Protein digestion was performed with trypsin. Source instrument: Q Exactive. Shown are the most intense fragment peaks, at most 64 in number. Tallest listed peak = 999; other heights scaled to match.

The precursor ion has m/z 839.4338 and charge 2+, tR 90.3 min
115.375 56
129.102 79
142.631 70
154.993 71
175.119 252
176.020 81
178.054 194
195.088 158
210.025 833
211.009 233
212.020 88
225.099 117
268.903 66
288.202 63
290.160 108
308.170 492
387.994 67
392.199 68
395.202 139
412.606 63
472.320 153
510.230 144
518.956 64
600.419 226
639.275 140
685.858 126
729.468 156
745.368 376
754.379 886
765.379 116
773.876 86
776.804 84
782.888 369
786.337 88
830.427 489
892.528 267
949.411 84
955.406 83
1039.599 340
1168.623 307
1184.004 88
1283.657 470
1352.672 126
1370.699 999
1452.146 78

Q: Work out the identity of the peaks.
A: 175.12 = y_1; 195.09 = int GH; 225.10 = int HS; 288.20 = y_2; 290.16 = b_3-18; 308.17 = b_3; 395.20 = b_4; 472.32 = y_4; 510.23 = b_5; 600.42 = y_5; 639.28 = b_6; 685.86 = y_11^2+; 729.47 = y_6; 745.37 = y_12-18^2+; 754.38 = y_12^2+; 773.88 = y_13-18^2+; 782.89 = y_13^2+; 786.34 = b_7; 830.43 = parent-18^2+; 892.53 = y_7; 949.41 = b_8; 1039.60 = y_8; 1168.62 = y_9; 1283.66 = y_10; 1352.67 = y_11-18; 1370.70 = y_11

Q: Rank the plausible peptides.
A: {"LGHSDEFYEKALLR": "almost certain"}

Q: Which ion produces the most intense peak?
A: The m/z 1370.699 peak is y_11, meaning the last 11 residues (SDEFYEKALLR), charge 1+.